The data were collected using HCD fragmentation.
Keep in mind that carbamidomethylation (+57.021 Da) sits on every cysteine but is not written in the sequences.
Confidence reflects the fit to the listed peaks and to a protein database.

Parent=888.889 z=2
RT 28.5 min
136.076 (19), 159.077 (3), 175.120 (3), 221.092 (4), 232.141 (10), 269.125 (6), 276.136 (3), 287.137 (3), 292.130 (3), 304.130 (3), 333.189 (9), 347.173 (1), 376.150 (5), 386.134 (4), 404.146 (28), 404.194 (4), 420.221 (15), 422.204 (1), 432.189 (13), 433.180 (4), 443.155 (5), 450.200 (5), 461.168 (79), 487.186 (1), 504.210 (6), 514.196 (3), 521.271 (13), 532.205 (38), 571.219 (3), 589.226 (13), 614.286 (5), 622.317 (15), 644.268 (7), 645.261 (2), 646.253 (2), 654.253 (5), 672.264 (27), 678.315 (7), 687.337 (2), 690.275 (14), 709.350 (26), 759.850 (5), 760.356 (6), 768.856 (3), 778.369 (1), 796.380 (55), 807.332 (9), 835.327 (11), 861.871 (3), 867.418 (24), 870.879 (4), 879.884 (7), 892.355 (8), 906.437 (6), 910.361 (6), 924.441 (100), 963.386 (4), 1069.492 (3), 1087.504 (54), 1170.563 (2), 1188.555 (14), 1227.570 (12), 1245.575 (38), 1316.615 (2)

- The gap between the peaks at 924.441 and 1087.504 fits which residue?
  The spacing comes out at 163.063. That corresponds to tyrosine (Y), residue mass 163.063.

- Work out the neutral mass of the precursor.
  1775.763 Da; that is (m/z − 1.00728) times 2.

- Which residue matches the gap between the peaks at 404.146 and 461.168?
  The step is 57.022; glycine (G) has residue mass 57.021 and matches it.

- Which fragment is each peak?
  y1 +R = 175.12; y2 +G = 232.14; y3 +T = 333.19; y4 +S = 420.22; y5 +T = 521.27; y6 +T = 622.32; y7 +S = 709.35; y8 +S = 796.38; y9 +A = 867.42; y10 +G = 924.44; y11 +Y = 1087.50; y12 +T = 1188.56; y13 +G = 1245.58; y14 +A = 1316.62; y16 2+ +YG = 768.86; b3 +(pyro)-QEY = 404.15; b4 +G = 461.17; b5 +A = 532.21; b6 +G = 589.23; b7 +T = 690.28; b9 +YG = 910.36; y8-H2O = 778.37; y10-H2O = 906.44; y11-H2O = 1069.49; y13-H2O = 1227.57; y13-H2O 2+ = 614.29; y15-H2O 2+ = 678.32; y16-H2O 2+ = 759.85; b3-H2O = 386.13; b4-H2O = 443.16; b5-H2O = 514.20; b6-H2O = 571.22; b7-H2O = 672.26; b8-H2O = 835.33; b9-H2O = 892.36; b10-H2O = 963.39; a3 = 376.15; a5 = 504.21; parent-H2O 2+ = 879.88; internal GT = 159.08; internal YG = 221.09; internal GAGT = 287.14; internal YGA = 292.13; imm(Y) = 136.08; y16-H2O 2+ isotope = 760.36

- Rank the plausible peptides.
  (pyro)-QEYGAGTYGASSTTSTGR
P(correct): 0.99

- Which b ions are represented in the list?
  b3, b4, b5, b6, b7 and b9.